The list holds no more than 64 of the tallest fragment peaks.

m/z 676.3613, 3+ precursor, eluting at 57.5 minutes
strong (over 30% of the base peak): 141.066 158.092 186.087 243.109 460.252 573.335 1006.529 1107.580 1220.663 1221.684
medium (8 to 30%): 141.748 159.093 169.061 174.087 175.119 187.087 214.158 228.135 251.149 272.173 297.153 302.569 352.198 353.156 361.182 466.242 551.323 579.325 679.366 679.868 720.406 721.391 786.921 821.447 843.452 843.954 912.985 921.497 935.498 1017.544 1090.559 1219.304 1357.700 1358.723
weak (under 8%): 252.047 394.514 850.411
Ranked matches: {"NAGVLNTHLTANTFLVGER": 0.99}
Mods: none
Molecular formula: C88H143N27O28
Calculated mass: 2026.0596 Da
Precursor error: +1.2 ppm
Matched intensity: 73%
Matched peaks:
mz,ion
158.092,a2
169.061,b2-NH3
175.119,y1
186.087,b2
228.135,int(LN)
243.109,b3
251.149,int(HL)
352.198,int(THL)
353.156,int(NTH)
361.182,y3
460.252,y4
466.242,int(LNTH)
573.335,y5
679.366,y12²⁺
679.868,y12²⁺ isotope
720.406,y6
821.447,y7
843.452,y15²⁺
843.954,y15²⁺ isotope
912.985,y17-NH3²⁺
921.497,y17²⁺
935.498,y8
1006.529,y9
1090.559,y10-NH3
1107.580,y10
1220.663,y11

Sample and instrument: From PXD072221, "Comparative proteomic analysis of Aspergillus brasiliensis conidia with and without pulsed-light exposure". The sample originates from Aspergillus brasiliensis CBS 101740. Sample conditions: strain: CBS 101740; material: conidia; treatment: untreated control; dose: 0 J/cm2. enzyme=trypsin. The peptides were measured on Q Exactive HF.